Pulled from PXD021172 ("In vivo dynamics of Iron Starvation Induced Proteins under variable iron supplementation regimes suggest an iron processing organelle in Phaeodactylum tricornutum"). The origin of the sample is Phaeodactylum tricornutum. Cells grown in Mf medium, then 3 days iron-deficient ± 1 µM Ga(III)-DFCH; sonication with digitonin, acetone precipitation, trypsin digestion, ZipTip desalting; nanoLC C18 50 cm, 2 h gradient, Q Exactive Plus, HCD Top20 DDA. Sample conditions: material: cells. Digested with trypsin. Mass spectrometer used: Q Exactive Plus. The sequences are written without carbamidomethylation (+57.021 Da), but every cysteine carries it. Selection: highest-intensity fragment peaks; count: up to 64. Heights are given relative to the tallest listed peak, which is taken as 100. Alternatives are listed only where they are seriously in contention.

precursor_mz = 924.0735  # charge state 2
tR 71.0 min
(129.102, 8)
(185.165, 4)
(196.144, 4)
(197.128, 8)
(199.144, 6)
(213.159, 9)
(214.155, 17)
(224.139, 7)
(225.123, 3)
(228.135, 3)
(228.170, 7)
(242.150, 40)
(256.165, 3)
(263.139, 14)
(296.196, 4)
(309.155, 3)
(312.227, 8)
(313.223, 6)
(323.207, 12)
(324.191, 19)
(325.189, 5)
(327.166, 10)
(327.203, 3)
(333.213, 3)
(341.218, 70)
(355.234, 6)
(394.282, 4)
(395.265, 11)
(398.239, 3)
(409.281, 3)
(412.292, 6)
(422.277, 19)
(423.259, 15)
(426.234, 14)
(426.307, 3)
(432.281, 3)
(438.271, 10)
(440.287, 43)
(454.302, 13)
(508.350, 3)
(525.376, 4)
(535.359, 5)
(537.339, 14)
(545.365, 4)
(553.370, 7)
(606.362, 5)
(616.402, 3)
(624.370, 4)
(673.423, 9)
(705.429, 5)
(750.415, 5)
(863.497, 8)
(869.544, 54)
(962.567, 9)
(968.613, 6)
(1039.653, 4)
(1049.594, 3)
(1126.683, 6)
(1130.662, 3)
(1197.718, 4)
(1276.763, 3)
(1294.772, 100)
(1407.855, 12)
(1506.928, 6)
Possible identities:
- QLVVIPASAVPVGALVSVK 99%
Formula: C86H151N21O23; Theoretical neutral mass: 1846.1292 Da; Bonds covered: 14 of 18; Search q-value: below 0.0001; Neutral mass: 1846.132 Da; Residues whose order the peaks leave open: Q1-L2, P11-V12, S17-K19
Peak annotations: 1294.772 y14 | 341.218 b3 | 869.544 y9 | 440.287 b4 | 242.150 b2 | 422.277 b4-H2O | 324.191 b3-NH3 | 214.155 a2 | 423.259 b4-NH3 | 537.339 int PVGALV | 426.234 int PASAV | 323.207 b3-H2O | 1407.855 y15 | 438.271 int PVGAL | 327.166 int PASA | 213.159 int LV | 673.423 y7 | 312.227 int LVV | 129.102 y1-H2O | 197.128 int VP | 228.170 y2-H2O | 224.139 b2-H2O | 553.370 b5 | 1126.683 y12 | 968.613 y10 | 199.144 int VV | 313.223 a3 | 1506.928 y16 | 412.292 a4 | 325.189 int PVGA | 535.359 b5-H2O | 296.196 int VPV | 525.376 a5 | 1197.718 y13 | 545.365 y5 | 1039.653 y11 | 185.165 int LV-CO | 333.213 y3 | 409.281 int VVIP | 1276.763 y14-H2O | 432.281 y4 | 228.135 int VGA | 225.123 b2-NH3 | 616.402 y6